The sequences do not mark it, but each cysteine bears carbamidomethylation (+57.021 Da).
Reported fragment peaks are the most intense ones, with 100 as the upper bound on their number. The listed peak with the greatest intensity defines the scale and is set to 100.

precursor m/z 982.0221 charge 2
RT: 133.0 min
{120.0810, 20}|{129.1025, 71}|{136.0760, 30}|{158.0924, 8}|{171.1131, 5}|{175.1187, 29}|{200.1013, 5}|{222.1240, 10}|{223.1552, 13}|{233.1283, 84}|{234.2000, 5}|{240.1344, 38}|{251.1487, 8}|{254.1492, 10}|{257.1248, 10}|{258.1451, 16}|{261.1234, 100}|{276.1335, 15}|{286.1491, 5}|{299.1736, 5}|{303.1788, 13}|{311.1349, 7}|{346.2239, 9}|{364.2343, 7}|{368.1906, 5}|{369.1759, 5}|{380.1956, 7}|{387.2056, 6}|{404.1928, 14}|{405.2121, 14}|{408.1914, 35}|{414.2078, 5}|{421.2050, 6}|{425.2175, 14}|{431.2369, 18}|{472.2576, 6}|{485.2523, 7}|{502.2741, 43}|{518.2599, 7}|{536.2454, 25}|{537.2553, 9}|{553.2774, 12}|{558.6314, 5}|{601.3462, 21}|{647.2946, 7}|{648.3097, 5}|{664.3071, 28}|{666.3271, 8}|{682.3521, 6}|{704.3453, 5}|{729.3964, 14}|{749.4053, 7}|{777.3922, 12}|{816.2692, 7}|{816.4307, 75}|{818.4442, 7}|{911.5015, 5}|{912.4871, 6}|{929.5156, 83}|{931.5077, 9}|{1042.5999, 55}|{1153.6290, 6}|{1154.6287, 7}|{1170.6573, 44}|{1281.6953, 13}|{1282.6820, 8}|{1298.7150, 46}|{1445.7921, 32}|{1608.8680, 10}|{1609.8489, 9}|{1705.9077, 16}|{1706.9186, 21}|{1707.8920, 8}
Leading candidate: EKPYFQQILSQVAQQR
Est. probability: 98%
Error: -1.4 ppm
Intensity explained: 75%
From protein: Uracil-DNA glycosylase (ung, B4F058)
Residues: 16-31
Assignments: 261.12 (int(PY)) | 233.13 (int(PY-CO)) | 929.52 (y8) | 816.43 (y7) | 1042.60 (y9) | 1298.72 (y11) | 1170.66 (y10) | 502.27 (y4) | 240.13 (b2-H2O) | 408.19 (int(PYF)) | 1445.79 (y12) | 136.08 (imm. Y) | 175.12 (y1) | 664.31 (int(PYFQQ)) | 601.35 (y5) | 1706.92 (y14 M+1) | 120.08 (imm. F) | 431.24 (y3) | 1705.91 (y14) | 258.15 (b2) | 276.13 (int(FQ)) | 729.40 (y6) | 404.19 (int(FQQ)) | 303.18 (y2) | 1281.70 (y11-NH3) | 777.39 (int(PYFQQI)) | 257.12 (int(QQ)) | 1608.87 (y13) | 158.09 (y1-NH3) | 1154.63 (y10-NH3 M+1) | 485.25 (y4-NH3) | 518.26 (b4) | 912.49 (y8-NH3) | 1153.63 (y10-NH3) | 171.11 (int(VA)) | 648.31 (b5-NH3) | 911.50 (y8-H2O) | 414.21 (y3-NH3) | 200.10 (int(AQ)) | 286.15 (y2-NH3) | 299.17 (int(QVA))

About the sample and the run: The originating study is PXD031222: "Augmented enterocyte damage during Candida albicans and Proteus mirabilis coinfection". Species in the dataset: Candida albicans and Proteus mirabilis HI4320. Proteins were cut into peptides with trypsin. Note that the instrument was Q Exactive HF.